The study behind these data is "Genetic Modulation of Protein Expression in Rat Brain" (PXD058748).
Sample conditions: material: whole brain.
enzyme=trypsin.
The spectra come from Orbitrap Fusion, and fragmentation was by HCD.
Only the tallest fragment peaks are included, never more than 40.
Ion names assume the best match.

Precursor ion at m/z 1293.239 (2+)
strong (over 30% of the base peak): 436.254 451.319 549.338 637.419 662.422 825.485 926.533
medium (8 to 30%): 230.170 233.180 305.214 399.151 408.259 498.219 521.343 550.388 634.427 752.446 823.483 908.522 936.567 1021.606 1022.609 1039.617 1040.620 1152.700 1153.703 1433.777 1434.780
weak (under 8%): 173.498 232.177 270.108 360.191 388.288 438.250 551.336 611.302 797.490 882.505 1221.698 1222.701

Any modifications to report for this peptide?
Yes, the peptide has a TMTpro tag on the N-terminus and a TMTpro tag on K18.

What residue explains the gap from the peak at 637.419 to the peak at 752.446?
The distance between the peaks is 115.027, which fits the residue mass of aspartate (D), 115.027.

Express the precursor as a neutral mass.
The value is 2584.463 Da, the product of (m/z − 1.00728) and 2.

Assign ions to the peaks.
int(PDG)	270.108
intact tag	305.214
int(PDGE)	399.151
a1	408.259
b1	436.254
y1	451.319
int(PDGEV)	498.219
a2	521.343
b2	549.338
y2	550.388
int(PDGEVI)	611.302
a3	634.427
y3	637.419
b3	662.422
y4	752.446
a4	797.490
y5	823.483
b4	825.485
b5-H2O	908.522
b5	926.533
y6	936.567
b6-H2O	1021.606
b6	1039.617
b6+i	1040.620
b7	1152.700
y9	1221.698
y9+i	1222.701
y11	1433.777
y11+i	1434.780

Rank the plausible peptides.
[TMTpro]-MLIYTILPDGEVIADSVK[TMTpro] - firm, 99%

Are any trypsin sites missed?
No missed cleavages.